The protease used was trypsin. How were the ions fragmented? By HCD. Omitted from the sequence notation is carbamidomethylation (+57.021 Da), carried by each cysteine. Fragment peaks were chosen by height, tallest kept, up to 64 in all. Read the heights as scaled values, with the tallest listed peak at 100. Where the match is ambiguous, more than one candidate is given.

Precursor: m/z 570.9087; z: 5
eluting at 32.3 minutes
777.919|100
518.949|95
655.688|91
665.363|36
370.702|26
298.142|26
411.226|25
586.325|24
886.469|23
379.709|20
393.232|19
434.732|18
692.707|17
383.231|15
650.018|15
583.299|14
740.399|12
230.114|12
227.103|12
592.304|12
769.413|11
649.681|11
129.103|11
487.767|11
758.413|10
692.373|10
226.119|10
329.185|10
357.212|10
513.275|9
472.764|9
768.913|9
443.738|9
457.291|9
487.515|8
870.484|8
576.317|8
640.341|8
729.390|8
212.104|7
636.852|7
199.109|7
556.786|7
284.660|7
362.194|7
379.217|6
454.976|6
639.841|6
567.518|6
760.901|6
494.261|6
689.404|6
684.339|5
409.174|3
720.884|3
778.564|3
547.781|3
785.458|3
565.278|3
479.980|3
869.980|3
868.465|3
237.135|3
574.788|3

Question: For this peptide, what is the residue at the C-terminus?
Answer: Lysine [K].

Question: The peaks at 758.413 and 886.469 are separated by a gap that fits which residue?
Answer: Difference 128.056, in line with glutamine (Q) (residue mass 128.059).

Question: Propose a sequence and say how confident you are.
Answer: KEVTQATQPEAIPQGTNITEEKPGRK
ID confidence: 99%

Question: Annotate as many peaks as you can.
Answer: 457.291 -> y4; 472.764 -> y8 2+; 636.852 -> y11 2+ +TNI; 665.363 -> y12 2+ +G; 729.390 -> y13 2+ +Q; 777.919 -> y14 2+ +P; 518.949 -> y14 3+; 869.980 -> y16 2+ +AI; 655.688 -> y18 3+ +PE; 357.212 -> b3 +KEV; 586.325 -> b5 +TQ; 329.185 -> b6 2+ +A; 758.413 -> b7 +T; 379.709 -> b7 2+; 886.469 -> b8 +Q; 443.738 -> b8 2+; 556.786 -> b10 2+ +PE; 592.304 -> b11 2+ +A; 129.103 -> y1-H2O; 720.884 -> y13-NH3 2+; 768.913 -> y14-H2O 2+; 769.413 -> y14-NH3 2+; 284.660 -> b5-H2O 2+; 740.399 -> b7-H2O; 370.702 -> b7-H2O 2+; 868.465 -> b8-H2O; 434.732 -> b8-H2O 2+; 547.781 -> b10-H2O 2+; 583.299 -> b11-H2O 2+; 639.841 -> b12-H2O 2+; 199.109 -> int(PE-CO); 212.104 -> int(TQ-H2O); 226.119 -> int(QP); 227.103 -> int(PE); 230.114 -> int(TQ); 298.142 -> int(PEA); 411.226 -> int(PEAI); 640.341 -> b12-H2O 2+ 13C

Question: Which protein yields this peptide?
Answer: BCL-6 corepressor (BCOR, Q6W2J9), residues 1235 to 1260.

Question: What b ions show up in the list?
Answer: b3, b5, b6, b7, b8, b10 and b11.

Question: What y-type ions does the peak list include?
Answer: y4, y8, y11, y12, y13, y14, y16 and y18.

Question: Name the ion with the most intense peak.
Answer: m/z 777.919 represents y14 2+, namely the last 14 residues (PQGTNITEEKPGRK), charge 2+.